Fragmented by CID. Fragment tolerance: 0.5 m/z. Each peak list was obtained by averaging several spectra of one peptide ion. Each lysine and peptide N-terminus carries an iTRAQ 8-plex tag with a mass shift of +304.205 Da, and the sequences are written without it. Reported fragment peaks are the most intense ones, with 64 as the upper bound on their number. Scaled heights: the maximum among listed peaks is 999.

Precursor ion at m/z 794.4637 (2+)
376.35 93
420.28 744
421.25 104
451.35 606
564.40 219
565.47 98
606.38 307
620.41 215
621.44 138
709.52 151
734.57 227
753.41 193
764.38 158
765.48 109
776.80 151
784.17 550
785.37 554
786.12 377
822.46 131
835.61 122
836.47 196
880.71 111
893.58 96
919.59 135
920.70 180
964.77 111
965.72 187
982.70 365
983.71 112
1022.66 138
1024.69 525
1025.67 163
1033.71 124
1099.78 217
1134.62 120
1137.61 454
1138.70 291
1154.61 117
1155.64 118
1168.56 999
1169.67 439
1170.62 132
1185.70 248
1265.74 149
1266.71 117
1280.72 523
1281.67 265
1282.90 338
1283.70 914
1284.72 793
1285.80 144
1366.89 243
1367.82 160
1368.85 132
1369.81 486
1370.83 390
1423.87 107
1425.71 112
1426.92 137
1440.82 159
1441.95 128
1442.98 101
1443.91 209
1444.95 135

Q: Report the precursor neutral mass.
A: The expression (m/z − 1.00728) × 2 evaluates to 1586.913 Da.

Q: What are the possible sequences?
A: DGEFTGLLK
Chance of being right: 99%
Alternatives: -

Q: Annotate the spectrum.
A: b1 = 420.28, b1 iso1 = 421.25, y1 = 451.35, y2 = 564.40, y2 iso1 = 565.47, b3 = 606.38, y4 = 734.57, b4 = 753.41, precursor-H2O^2+ = 785.37, y5 = 835.61, b5-H2O = 836.47, y6 = 982.70, y6 iso1 = 983.71, b7 = 1024.69, b7 iso1 = 1025.67, b8 = 1137.61, b8 iso1 = 1138.70, y8 = 1168.56, y8 iso1 = 1169.67